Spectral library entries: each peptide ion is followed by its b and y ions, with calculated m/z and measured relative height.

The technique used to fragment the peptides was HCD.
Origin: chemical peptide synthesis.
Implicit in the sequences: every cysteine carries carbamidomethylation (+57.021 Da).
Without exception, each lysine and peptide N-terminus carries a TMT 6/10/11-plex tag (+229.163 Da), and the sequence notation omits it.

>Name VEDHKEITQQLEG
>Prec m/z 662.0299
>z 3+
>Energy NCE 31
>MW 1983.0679
# mz  RA  Annotation
534.316  2500  b5++
573.308  2500  b3
598.837  5000  b6++
655.379  8750  b7++
705.903  5000  b8++
706.391  3750  y10++
769.933  10000  b9++
833.962  10000  b10++
890.504  2500  b11++

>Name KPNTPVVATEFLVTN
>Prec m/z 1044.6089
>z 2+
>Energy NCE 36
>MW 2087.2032
# mz  RA  Annotation
133.061  300  y1
234.108  1000  y2
333.177  100  y3
587.428  2900  b1
597.884  6201  b7++
633.403  6201  b8++
683.927  4199  b9++
748.448  10000  b10++
798.524  300  b3
821.982  3799  b11++
878.524  700  b12++
899.571  700  b4
1095.693  700  b6
1194.761  500  b7
1265.798  400  b8
1366.846  100  b9
1495.888  200  b10

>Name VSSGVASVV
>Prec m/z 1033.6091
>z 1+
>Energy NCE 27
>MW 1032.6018
# mz  RA  Annotation
329.239  3401  b1
375.224  100  y4
416.271  1899  b2
503.303  1801  b3
560.324  2100  b4
659.393  7500  b5
705.378  400  y8
730.430  7598  b6
817.462  7598  b7
916.530  10000  b8

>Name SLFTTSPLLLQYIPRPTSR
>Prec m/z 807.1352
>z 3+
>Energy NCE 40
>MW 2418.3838
# mz  RA  Annotation
175.119  7900  y1
262.151  1100  y2
317.202  7798  b1
357.206  1400  y6++
413.748  800  y7++
430.286  7100  b2
460.251  5698  y4
495.280  1100  y8++
559.309  1400  y9++
577.355  7402  b3
615.851  1100  y10++
616.353  700  y5
672.393  1700  y11++
678.402  4800  b4
713.405  2700  y6
777.462  2300  y13++
779.450  5000  b5
820.978  1600  y14++
826.489  900  y7
866.482  10000  b6
871.502  1100  y15++
922.025  1100  y16++
989.553  1300  y8
995.560  900  y17++
1052.102  800  y18++
1076.619  6899  b8
1117.611  1600  y9
1123.143  1000  b18++
1189.703  2800  b9
1230.695  1300  y10
1302.787  1300  b10
1456.863  900  y12
1553.916  500  y13

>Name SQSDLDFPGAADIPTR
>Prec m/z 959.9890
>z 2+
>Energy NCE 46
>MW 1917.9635
# mz  RA  Annotation
175.119  6602  y1
276.167  700  y2
317.202  3799  b1
373.219  4099  y3
445.261  2100  b2
486.303  10000  y4
532.293  1000  b3
601.330  300  y5
647.320  6802  b4
743.405  200  y7
760.404  800  b5
800.426  300  y8
875.431  5801  b6
897.479  600  y9
1022.499  600  b7
1044.547  1000  y10
1272.658  100  y12

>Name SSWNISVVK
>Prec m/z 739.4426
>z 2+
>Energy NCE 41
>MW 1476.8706
# mz  RA  Annotation
317.202  3899  b1
376.276  5898  y1
404.234  5298  b2
475.344  4600  y2
574.413  1801  y3
590.314  3301  b3
661.445  3999  y4
704.357  10000  b4
774.529  1200  y5
817.441  3101  b5
888.572  800  y6
904.473  3899  b6
1003.541  1000  b7
1074.651  300  y7
1102.609  500  b8
1161.683  200  y8

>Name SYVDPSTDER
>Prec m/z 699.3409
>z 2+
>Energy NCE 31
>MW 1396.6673
# mz  RA  Annotation
175.119  800  y1
304.162  4600  y2
317.202  400  b1
480.266  400  b2
579.334  500  b3
694.361  10000  b4
704.321  8999  y6
819.348  200  y7
878.446  200  b6
918.416  100  y8
979.493  200  b7
1081.480  200  y9
1094.520  2600  b8
1223.563  300  b9

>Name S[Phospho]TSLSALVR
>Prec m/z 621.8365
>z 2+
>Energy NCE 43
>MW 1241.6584
# mz  RA  Annotation
175.119  10000  y1
274.187  900  y2
387.271  600  y3
397.169  600  b1
458.309  700  y4
545.341  1100  y5
585.248  300  b3
658.425  600  y6
698.332  200  b4
745.457  900  y7
846.504  800  y8
856.401  100  b6

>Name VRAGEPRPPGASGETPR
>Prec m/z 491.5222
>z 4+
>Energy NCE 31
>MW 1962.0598
# mz  RA  Annotation
175.119  1500  y1
243.174  1300  b2++
272.172  1100  y2
278.692  100  b3++
307.203  400  b4++
323.661  500  y6++
329.239  200  b1
332.536  1100  b7+++
371.724  6602  b5++
373.219  3401  y3
407.883  100  y12+++
416.245  500  b10+++
420.250  200  b6++
436.217  400  y9++
439.924  300  b11+++
468.935  600  b12+++
484.743  2300  y10++
487.942  1000  b13+++
498.301  1200  b7++
502.262  900  y4
530.956  7300  b14+++
559.283  2600  y5
564.639  5000  b15+++
596.990  700  b16+++
611.320  10000  y12++
646.315  2500  y6
659.383  200  b11++
675.842  200  y13++
704.352  900  y14++
717.353  800  y7
731.410  300  b13++
739.871  1200  y15++
774.374  1200  y8
795.931  1500  b14++
846.455  400  b15++
871.427  600  y9
968.480  1200  y10

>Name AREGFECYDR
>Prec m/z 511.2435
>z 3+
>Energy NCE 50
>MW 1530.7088
# mz  RA  Annotation
175.119  10000  y1
229.158  900  b2++
290.146  1200  y2
293.679  200  b3++
301.207  2000  b1
322.190  700  b4++
395.724  700  b5++
453.209  1100  y3
457.308  100  b2
460.245  1100  b6++
613.240  1500  y4
643.372  200  b4
742.282  700  y5
790.441  200  b5
889.351  300  y6
919.484  300  b6
946.372  600  y7
1075.415  200  y8

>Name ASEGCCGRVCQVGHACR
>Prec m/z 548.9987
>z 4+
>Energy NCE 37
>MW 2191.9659
# mz  RA  Annotation
175.119  1801  y1
272.126  3601  y4++
300.637  2100  y5++
301.207  600  b1
335.150  1500  y2
388.239  1400  b2
406.187  6299  y3
517.282  2600  b3
543.246  4099  y4
554.247  1899  b8++
574.303  2800  b4
600.267  10000  y5
603.781  1600  b9++
650.312  1500  y11++
683.797  4500  b10++
699.336  1500  y6
730.327  1400  y12++
734.334  3701  b5
747.826  7300  b11++
797.360  1000  b12++
810.342  800  y13++
825.871  3899  b13++
827.394  1200  y7
838.853  800  y14++

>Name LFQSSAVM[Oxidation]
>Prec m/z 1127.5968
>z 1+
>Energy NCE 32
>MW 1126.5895
# mz  RA  Annotation
166.053  200  y1
265.122  300  y2
336.159  100  y3
343.254  3799  b1
490.323  4099  b2
618.381  5698  b3
705.413  3899  b4
785.350  100  y7
792.445  6099  b5
863.482  10000  b6
962.551  7500  b7